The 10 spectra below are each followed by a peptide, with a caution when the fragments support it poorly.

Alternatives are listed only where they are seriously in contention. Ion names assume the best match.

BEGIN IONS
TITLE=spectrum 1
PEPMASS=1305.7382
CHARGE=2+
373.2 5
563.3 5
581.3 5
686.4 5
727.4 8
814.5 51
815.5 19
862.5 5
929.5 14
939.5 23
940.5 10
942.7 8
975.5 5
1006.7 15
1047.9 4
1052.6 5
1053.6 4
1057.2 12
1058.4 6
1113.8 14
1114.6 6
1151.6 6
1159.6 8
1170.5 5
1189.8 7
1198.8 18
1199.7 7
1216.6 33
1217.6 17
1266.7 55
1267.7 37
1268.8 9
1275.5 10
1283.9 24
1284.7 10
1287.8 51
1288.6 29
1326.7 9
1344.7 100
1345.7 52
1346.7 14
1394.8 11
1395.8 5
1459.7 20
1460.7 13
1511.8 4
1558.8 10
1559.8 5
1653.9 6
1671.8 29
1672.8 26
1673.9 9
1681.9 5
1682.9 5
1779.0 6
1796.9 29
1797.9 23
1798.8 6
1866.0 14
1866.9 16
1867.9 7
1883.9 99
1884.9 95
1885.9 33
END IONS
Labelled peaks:
  373.2 y3 +VVR
  686.4 y6 +VVD
  814.5 y7 +K
  929.5 y8 +D
  1159.6 y10 +TE
  1216.6 y11 +G
  1344.7 y12 +K
  1459.7 y13 +D
  1558.8 y14 +V
  1671.8 y15 +L
  1883.9 y17 +PD
  942.7 y17(2+)
  1006.7 y18(2+) +K
  1057.2 y19(2+) +T
  1113.8 y20(2+) +L
  1198.8 y22(2+) +GI
  727.4 b7
  939.5 b9 +PD
  1052.6 b10 +L
  1151.6 b11 +V
  1266.7 b12 +D
  1394.8 b13 +K
  1681.9 b16 +GTE
  1796.9 b17 +D
  1326.7 y12-H2O
  1866.0 y17-H2O
  1189.8 y22-H2O(2+)
  581.3 b6-H2O
  1779.0 b17-H2O
  815.5 y7 13C
  940.5 b9 13C
  1053.6 b10 13C
  1217.6 y11 13C
  1267.7 b12 13C
  1345.7 y12 13C
  1395.8 b13 13C
  1460.7 y13 13C
  1559.8 y14 13C
  1672.8 y15 13C
  1682.9 b16 13C
  1797.9 b17 13C
  1884.9 y17 13C
Peptide matches:
  TIGILTKPDLVDKGTEDKVVDVVR (confidence 0.99)
Elemental formula: C115H200N30O38
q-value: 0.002
From protein: Interferon-induced GTP-binding protein Mx1 (MX1, P20591)
Precursor neutral mass: 2609.462 Da
Order not fixed by the main ion series: T1-I2, G3-I4, P8-D9, T15-E16, V19-D21, V22-R24

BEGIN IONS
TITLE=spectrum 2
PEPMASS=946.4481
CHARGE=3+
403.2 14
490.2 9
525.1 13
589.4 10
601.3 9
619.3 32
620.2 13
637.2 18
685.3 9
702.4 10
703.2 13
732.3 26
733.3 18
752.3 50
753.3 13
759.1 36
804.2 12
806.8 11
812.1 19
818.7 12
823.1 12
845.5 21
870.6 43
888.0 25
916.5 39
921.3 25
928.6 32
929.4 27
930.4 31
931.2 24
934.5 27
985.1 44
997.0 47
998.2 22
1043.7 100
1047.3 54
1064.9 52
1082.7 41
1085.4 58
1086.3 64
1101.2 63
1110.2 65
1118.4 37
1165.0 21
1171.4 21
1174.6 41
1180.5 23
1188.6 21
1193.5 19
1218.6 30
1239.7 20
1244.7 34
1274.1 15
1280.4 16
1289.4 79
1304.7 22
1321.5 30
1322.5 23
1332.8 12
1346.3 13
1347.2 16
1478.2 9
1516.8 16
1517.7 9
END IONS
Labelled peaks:
  403.2 y4
  619.3 y6 +ES
  732.3 y7 +L
  845.5 y8 +L
  916.5 y9 +A
  1304.7 y12 +QLF
  1516.8 y14 +PD
  759.1 y14(2+)
  823.1 y15(2+) +Q
  931.2 y17(2+) +TD
  1043.7 y19(2+) +PQ
  1101.2 y20(2+) +D
  637.2 b5
  752.3 b6 +D
  1193.5 b10
  1321.5 b11 +Q
  888.0 b15(2+)
  997.0 b17(2+) +FA
  1110.2 b19(2+) +LL
  1289.4 b23(2+)
  1346.3 b24(2+) +N
  601.3 y6-H2O
  1244.7 b22-H2O(2+)
  490.2 y5 or b4
  1174.6 y21(2+) or b20(2+)
  753.3 b6 13C
  1322.5 b11 13C
  1517.7 y14 13C
Peptide matches:
  NLM(+15.99)DFDPQTDQPDQLFALLESAANK (confidence 0.99)
Elemental formula: C123H189N31O44S
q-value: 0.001
From protein: Midasin (MDN1, Q9NU22)
Precursor neutral mass: 2836.322 Da
Order not fixed by the main ion series: N1-F5, P7-Q8, T9-D10, P12-D13, Q14-L15, E20-S21

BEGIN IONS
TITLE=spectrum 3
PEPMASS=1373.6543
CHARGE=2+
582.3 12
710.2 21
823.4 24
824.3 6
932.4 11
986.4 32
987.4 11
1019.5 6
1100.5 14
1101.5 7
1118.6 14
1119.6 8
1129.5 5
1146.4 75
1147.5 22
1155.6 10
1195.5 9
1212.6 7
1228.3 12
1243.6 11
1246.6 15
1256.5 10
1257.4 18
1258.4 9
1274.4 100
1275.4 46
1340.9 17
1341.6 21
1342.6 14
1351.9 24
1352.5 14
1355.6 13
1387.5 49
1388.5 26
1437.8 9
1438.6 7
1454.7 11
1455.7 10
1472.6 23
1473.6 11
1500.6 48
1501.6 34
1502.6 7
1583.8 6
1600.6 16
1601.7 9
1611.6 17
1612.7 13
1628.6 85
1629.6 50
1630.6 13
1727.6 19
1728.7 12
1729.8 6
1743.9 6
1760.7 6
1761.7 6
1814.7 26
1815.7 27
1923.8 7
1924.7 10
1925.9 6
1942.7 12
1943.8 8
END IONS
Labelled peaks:
  582.3 y4
  710.2 y5 +Q
  823.4 y6 +L
  986.4 y7 +Y
  1146.4 y8 +C(+57.02)
  1274.4 y9 +Q
  1387.5 y10 +L
  1500.6 y11 +L
  1628.6 y12 +Q
  1727.6 y13 +V
  1814.7 y14 +S
  1942.7 y15 +Q
  1243.6 y20(2+)
  932.4 b8
  1019.5 b9 +S
  1118.6 b10 +V
  1246.6 b11 +Q
  1472.6 b13 +LL
  1600.6 b14 +Q
  1760.7 b15 +C(+57.02)
  1923.8 b16 +Y
  1256.5 y9-H2O
  1257.4 y9-NH3
  1611.6 y12-NH3
  1924.7 y15-H2O
  1100.5 b10-H2O
  1341.6 b12-H2O
  1454.7 b13-H2O
  1583.8 b14-NH3
  1743.9 b15-NH3
  824.3 y6 13C
  987.4 y7 13C
  1119.6 b10 13C
  1147.5 y8 13C
  1258.4 y9-NH3 13C
  1275.4 y9 13C
  1342.6 b12-H2O 13C
  1388.5 y10 13C
  1455.7 b13-H2O 13C
  1473.6 b13 13C
  1501.6 y11 13C
  1601.7 b14 13C
  1612.7 y12-NH3 13C
  1629.6 y12 13C
  1728.7 y13 13C
  1761.7 b15 13C
  1815.7 y14 13C
  1943.8 y15 13C
Peptide matches:
  FLGLDEEQSVQLLQC(+57.02)YLQEDYR (confidence 0.99)
Elemental formula: C121H184N30O41S
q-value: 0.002
From protein: Nucleoporin NUP188 (NUP188, Q5SRE5)
Precursor neutral mass: 2745.294 Da
Order not fixed by the main ion series: F1-L2, G3-E7, E19-R22

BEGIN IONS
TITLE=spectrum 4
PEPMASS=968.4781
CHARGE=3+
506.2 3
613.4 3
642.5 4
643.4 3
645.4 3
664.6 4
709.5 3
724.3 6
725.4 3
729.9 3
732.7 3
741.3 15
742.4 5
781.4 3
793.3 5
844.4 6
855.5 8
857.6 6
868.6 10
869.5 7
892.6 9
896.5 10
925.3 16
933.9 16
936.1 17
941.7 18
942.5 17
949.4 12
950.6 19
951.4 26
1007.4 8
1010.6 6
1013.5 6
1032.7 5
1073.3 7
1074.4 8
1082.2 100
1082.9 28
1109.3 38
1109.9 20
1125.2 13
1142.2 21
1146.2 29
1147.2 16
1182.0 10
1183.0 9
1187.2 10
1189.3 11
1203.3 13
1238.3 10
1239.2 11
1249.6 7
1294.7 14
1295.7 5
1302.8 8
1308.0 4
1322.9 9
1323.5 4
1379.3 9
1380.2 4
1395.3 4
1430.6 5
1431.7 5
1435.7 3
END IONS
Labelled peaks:
  1007.4 y9
  896.5 y15(2+)
  925.3 y16(2+) +G
  1082.2 y19(2+) +PC(+57.02)G
  1189.3 y21(2+) +DV
  1302.8 y23(2+) +NI
  642.5 b6
  741.3 b7 +V
  892.6 b16(2+)
  949.4 b17(2+) +I
  1322.9 b24(2+)
  1379.3 b25(2+) +L
  645.4 y6-NH3
  724.3 b7-NH3
  725.4 b7-NH3 13C
  742.4 b7 13C
Peptide matches:
  VVTNIDVPC(+57.02)GGNQDQWIQC(+57.02)GAALFLK (confidence 0.90)
Elemental formula: C127H199N35O39S2
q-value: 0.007
From protein: Cytoplasmic dynein 2 heavy chain 1 (DYNC2H1, Q8NCM8)
Precursor neutral mass: 2902.412 Da
Order not fixed by the main ion series: V1-T3, N4-I5, P8-G10, N12-W16, Q18-F24

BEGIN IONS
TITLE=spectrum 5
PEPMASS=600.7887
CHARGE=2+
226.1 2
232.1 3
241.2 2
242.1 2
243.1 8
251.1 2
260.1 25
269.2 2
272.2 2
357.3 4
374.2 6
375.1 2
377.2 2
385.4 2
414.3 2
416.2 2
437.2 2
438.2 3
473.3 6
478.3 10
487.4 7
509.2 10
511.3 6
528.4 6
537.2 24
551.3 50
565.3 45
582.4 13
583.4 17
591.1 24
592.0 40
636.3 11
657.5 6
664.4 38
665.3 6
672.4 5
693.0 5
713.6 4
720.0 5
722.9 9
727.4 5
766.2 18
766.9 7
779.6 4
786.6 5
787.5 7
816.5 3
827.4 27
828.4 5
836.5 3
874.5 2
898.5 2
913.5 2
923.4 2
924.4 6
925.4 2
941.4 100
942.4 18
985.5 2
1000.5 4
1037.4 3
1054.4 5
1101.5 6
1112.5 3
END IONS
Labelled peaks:
  377.2 b4
  478.3 b5 +T
  537.2 a6
  565.3 y5 or b6
  636.3 y6 or b7
  592.0 precursor-H2O(2+)
Peptide matches:
  TSSTTSATTTSR (confidence 0.90)
Elemental formula: C45H81N15O23
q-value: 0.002
From protein: Mucin-5AC (MUC5AC, P98088)
Precursor neutral mass: 1199.563 Da
Order not fixed by the main ion series: T1-T4, S6-R12

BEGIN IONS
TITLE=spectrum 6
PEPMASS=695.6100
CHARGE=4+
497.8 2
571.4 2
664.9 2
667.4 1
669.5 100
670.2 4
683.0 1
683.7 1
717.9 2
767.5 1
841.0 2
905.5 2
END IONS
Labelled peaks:
  669.5 b6
Peptide matches:
  LPFTIPELVQASPC(+57.02)RSSDGILYMGK (confidence 0.60)
  other (confidence 0.40)
Precursor neutral mass: 2778.411 Da

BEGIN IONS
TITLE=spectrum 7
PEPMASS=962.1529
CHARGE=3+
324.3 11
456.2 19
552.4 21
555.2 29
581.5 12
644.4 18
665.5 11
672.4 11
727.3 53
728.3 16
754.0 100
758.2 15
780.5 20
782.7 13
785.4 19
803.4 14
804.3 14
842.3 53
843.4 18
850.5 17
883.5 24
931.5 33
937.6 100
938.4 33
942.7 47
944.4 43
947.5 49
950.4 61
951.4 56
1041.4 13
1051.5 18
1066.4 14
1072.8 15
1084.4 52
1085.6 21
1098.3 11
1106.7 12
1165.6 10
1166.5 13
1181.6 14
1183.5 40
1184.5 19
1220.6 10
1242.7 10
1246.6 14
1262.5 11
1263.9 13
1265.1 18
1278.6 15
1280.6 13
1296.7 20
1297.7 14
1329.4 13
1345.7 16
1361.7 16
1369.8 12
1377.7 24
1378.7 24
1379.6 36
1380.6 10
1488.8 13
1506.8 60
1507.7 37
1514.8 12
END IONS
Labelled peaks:
  1106.7 y9
  1379.6 y12 +DAS
  803.4 y14(2+) +PQ
  1220.6 y22(2+)
  672.4 b7
  785.4 b8 +L
  1084.4 b11 +ALD
  1181.6 b12 +P
  1280.6 b13 +V
  1377.7 b14 +P
  1369.8 b26(2+)
  1066.4 b11-H2O
  1262.5 b13-H2O
  931.5 b19-H2O(2+)
  1246.6 y11-H2O or y23-H2O(2+)
  1085.6 b11 13C
  1378.7 b14 13C
  1380.6 y12 13C
Peptide matches:
  MGGEAPELALDPVPQDASTKKLSEC(+57.02)LK (confidence 0.90)
Elemental formula: C123H206N32O43S2
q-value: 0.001
From protein: Apoptosis regulator BAX (BAX, Q07812)
Precursor neutral mass: 2883.437 Da
Order not fixed by the main ion series: M1-A5, P6-E7, A9-D11, D16-S18, T19-L26

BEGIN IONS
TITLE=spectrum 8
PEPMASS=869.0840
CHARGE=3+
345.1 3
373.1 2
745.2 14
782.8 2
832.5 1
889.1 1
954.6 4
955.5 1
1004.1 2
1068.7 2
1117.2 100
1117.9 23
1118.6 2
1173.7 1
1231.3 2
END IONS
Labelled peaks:
  954.6 y15(2+)
  1117.2 y18(2+) +PEV
  745.2 y18(3+)
  1231.3 y20(2+) +DI
  373.1 b4
  345.1 a4
Peptide matches:
  GSDIPEVMLDFIDWLTHQEFGR (confidence 0.90)
Elemental formula: C118H173N29O36S
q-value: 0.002
From protein: Midasin (MDN1, Q9NU22)
Precursor neutral mass: 2604.230 Da
Order not fixed by the main ion series: G1-S2, D3-I4, P5-V7, M8-R22

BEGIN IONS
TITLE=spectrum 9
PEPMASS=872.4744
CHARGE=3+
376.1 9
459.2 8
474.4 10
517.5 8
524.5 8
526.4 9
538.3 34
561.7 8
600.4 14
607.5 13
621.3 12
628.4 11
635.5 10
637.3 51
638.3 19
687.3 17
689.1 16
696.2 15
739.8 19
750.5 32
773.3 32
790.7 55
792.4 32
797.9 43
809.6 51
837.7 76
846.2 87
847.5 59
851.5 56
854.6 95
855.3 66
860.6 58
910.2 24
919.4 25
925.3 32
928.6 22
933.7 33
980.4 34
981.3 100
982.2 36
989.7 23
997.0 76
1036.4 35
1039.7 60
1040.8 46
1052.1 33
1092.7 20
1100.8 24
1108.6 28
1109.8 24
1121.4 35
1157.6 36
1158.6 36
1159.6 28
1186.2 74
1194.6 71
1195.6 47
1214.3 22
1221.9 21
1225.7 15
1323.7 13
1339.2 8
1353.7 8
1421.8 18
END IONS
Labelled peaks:
  538.3 y4
  637.3 y5 +V
  750.5 y6 +L
  851.5 y7 +T
  980.4 y8 +E
  1194.6 y10 +TL
  1421.8 b13
  933.7 b17(2+)
  1039.7 b19(2+) +LV
  1121.4 b20(2+) +Y
  1108.6 y19-H2O(2+)
  981.3 b18-H2O(2+)
  809.6 b15-H2O(2+) or y14-H2O(2+)
  638.3 y5 13C
  1195.6 y10 13C
Peptide matches:
  NIPGLLVLC(+57.02)DNLVTLETLVYEAR (confidence 0.90)
Elemental formula: C117H195N29O36S
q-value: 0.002
From protein: NBAS subunit of NRZ tethering complex (NBAS, A2RRP1)
Precursor neutral mass: 2614.401 Da
Order not fixed by the main ion series: N1-V13, T14-L15, E21-R23

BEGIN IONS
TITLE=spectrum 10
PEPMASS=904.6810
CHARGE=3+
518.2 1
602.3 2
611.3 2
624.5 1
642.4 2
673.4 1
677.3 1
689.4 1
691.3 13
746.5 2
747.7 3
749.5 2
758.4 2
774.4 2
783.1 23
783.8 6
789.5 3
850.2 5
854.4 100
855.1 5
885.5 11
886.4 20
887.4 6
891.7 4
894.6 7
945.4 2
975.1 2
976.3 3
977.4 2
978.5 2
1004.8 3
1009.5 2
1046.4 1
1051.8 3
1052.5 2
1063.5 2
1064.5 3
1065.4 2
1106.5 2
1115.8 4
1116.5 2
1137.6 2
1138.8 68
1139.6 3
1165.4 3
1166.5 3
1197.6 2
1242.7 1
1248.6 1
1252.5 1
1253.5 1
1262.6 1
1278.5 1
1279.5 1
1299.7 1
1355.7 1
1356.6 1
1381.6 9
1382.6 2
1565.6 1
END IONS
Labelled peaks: none
Peptide matches: unassigned
Precursor neutral mass: 2711.021 Da

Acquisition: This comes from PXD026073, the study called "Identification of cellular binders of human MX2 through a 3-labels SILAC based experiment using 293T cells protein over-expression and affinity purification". Sampled organism(s): Homo sapiens. Protease used: trypsin. Spectra from LTQ Orbitrap Velos. Expect fragment mass errors of up to 0.5 m/z.